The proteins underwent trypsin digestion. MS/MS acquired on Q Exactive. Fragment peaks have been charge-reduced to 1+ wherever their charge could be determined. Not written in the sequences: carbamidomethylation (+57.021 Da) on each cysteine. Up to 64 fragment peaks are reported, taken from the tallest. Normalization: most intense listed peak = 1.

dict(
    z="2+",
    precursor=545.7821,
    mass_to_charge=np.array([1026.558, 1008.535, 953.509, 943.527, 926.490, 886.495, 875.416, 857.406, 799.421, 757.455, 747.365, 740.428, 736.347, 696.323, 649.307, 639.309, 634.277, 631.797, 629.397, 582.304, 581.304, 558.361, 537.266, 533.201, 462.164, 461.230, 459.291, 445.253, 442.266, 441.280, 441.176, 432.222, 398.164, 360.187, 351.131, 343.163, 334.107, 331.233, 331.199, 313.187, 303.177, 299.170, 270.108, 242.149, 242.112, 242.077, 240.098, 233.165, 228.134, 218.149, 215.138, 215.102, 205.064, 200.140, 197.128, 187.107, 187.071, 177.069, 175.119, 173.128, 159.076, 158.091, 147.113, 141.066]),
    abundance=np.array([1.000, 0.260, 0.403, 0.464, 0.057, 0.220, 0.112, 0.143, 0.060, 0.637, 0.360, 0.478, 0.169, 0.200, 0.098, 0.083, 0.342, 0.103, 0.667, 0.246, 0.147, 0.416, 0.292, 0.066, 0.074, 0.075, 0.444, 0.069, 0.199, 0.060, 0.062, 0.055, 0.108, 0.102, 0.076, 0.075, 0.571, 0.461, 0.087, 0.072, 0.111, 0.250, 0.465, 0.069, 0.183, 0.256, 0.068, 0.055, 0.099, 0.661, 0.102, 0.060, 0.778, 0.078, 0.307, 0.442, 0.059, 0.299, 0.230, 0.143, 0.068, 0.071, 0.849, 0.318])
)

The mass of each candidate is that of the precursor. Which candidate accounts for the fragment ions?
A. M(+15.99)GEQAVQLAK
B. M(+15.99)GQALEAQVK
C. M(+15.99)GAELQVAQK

M(+15.99)GEQAVQLAK, labeled A.

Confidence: firm
Ion assignments:
b2-CH4SO+	141.07
y1+	147.11
internal GE-CO	159.08
a2+	177.07
internal GE	187.07
y2-H2O+	200.14
b2+	205.06
y2+	218.15
internal VQ	228.13
internal QL	242.15
b3-CH4SO+	270.11
internal QAV	299.17
internal QLA	313.19
y3+	331.23
b3+	334.11
b4-CH4SO+	398.16
y4-H2O+	441.28
y4-NH3+	442.27
y4+	459.29
b4+	462.16
b5+	533.20
precursor-NH3++	537.27
y5+	558.36
y6+	629.40
y7-NH3+	740.43
y7+	757.46
y8+	886.50
y9-NH3+	926.49
y9+	943.53